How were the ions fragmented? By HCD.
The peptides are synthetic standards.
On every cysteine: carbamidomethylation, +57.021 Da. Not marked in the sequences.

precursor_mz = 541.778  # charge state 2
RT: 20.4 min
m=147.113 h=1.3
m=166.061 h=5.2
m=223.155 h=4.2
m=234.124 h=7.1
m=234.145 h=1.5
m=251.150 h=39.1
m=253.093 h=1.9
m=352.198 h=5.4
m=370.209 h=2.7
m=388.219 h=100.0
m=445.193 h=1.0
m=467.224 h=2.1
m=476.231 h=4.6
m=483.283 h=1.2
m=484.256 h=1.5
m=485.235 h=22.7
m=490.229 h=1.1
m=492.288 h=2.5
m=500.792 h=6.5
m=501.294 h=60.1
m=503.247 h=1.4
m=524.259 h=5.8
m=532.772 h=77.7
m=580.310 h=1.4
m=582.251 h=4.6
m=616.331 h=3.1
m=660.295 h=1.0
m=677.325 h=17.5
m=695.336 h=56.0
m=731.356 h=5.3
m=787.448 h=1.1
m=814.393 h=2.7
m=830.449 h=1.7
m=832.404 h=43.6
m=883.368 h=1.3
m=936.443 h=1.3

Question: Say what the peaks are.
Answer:
- y1, 147.113
- y2, 234.145
- y4, 388.219
- y5, 503.247
- y6, 616.331
- y7, 731.356
- y8, 832.404
- y9++, 485.235
- b2, 251.150
- b3, 352.198
- b4, 467.224
- b5, 580.310
- b6, 695.336
- b9, 936.443
- y4-H2O, 370.209
- y8-H2O, 814.393
- y9-H2O++, 476.231
- b6-H2O, 677.325
- a2, 223.155
- parent-H2O++, 532.772
- int. TDLD, 445.193

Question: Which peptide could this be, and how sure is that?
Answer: LHTDLDPGSK
Certainty: 99%
Competing matches: none found

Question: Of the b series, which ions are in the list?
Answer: b2, b3, b4, b5, b6 and b9.

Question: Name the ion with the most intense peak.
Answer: The ion y4 accounts for m/z 388.219: the last 4 residues (PGSK), charge 1+.